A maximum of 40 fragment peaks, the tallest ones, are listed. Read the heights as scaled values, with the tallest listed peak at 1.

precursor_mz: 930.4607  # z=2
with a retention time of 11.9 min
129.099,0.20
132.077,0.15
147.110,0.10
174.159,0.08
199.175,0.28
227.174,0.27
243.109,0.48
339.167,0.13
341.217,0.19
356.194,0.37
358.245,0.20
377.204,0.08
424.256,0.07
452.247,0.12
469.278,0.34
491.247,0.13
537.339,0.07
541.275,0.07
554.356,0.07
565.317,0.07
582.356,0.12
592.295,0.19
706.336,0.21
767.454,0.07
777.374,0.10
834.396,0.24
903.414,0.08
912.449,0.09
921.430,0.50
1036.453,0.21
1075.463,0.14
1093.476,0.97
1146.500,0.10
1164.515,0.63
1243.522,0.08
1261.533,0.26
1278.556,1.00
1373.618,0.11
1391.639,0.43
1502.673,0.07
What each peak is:
1278.56,y13
1093.48,y11
1164.52,y12
921.43,y9
243.11,int NQ
1391.64,y14
356.19,int LNQ
469.28,b4
227.17,b2
1261.53,y13-NH3
834.40,y8
1036.45,y10
706.34,y6
341.22,b3
592.30,y5
1075.46,y11-H2O
491.25,y4
452.25,b4-NH3
582.36,b5
1373.62,y14-H2O
1146.50,y12-H2O
777.37,y7
377.20,y3
903.41,y9-H2O
1502.67,y15-NH3
Candidate peptides: {"ILNQLNAGDSGANTNTEK": 0.99}
Modifications: none
Molecular formula: C75H126N24O31
Precursor mass error: +2.6 ppm
Explained intensity: 81%
Bond coverage: 14 of 17
Order taken from the database: T16-K18

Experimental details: Protein digestion was performed with trypsin.